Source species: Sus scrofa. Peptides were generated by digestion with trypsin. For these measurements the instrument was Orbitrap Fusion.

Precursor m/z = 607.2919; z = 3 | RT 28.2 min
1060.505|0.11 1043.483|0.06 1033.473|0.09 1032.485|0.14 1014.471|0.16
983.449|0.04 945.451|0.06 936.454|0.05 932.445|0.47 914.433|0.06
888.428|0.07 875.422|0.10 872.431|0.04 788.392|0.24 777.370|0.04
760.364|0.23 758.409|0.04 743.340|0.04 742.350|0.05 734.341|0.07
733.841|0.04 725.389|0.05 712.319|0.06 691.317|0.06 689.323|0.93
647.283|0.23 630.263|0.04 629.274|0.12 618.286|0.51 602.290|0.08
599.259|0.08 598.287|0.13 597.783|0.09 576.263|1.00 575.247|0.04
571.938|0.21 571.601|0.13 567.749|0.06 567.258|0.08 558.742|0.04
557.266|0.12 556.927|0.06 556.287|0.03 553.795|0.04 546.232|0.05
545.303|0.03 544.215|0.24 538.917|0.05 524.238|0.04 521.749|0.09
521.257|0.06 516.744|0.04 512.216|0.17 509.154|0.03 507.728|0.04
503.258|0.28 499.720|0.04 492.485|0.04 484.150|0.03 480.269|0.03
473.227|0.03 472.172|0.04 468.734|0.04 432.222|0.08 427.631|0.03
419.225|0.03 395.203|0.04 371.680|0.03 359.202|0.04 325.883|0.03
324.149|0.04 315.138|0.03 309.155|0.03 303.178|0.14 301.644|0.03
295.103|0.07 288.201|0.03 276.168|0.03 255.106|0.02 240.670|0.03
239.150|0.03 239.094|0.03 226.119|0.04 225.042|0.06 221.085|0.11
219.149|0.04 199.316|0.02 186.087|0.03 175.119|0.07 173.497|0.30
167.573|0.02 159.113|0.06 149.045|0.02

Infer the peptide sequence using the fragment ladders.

The neutral mass calculated from the precursor m/z 607.2919 and charge 3+ is 1818.854 Da.

Here is the y series, read from the C-terminus and starting from water plus a proton (19.018):
y1 175.119: +156.101 = R
y2 303.178: +128.059 = Q
y3 432.222: +129.044 = E
y4 503.258: +71.036 = A
y5 618.286: +115.028 = D
y6 689.323: +71.037 = A
y7 788.392: +99.069 = V
y8 875.422: +87.030 = S
y9 932.445: +57.023 = G
y10 1060.505: +128.060 = Q
Subtracting the last y ion from MH+: 759.36 = an unread stretch

b series from the N-terminal end, starting value H+ (1.007):
b 546.232: +545.225 = an unread stretch
b 647.283: +101.051 = T
b 760.364: +113.081 = L/I
b 888.428: +128.064 = Q
b 945.451: +57.023 = G
b 1032.485: +87.034 = S

Together the steps give [545.225 Da]TLQGSVADAEQR, with each open stretch written as its mass. Any L could be I.

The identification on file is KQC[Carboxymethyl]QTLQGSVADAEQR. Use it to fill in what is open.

KQC[Carboxymethyl]Q accounts for the 545.225 gap (calc. 545.227).
Its calculated mass is 1818.853 Da, and the precursor gives 1818.854.

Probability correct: 0.99
Matched peaks: 175.12 is y1; 303.18 is y2; 432.22 is y3; 503.26 is y4; 618.29 is y5; 689.32 is y6; 788.39 is y7; 875.42 is y8; 932.45 is y9; 1060.51 is y10; 546.23 is b4; 647.28 is b5; 324.15 is b5^2+; 760.36 is b6; 888.43 is b7; 945.45 is b8; 473.23 is b8^2+; 1032.49 is b9; 516.74 is b9^2+; 914.43 is y9-18; 1043.48 is y10-17; 521.75 is y10-18^2+; 239.15 is b2-18; 629.27 is b5-18; 630.26 is b5-17; 315.14 is b5-18^2+; 742.35 is b6-18; 743.34 is b6-17; 371.68 is b6-18^2+; 1014.47 is b9-18; 186.09 is int. QG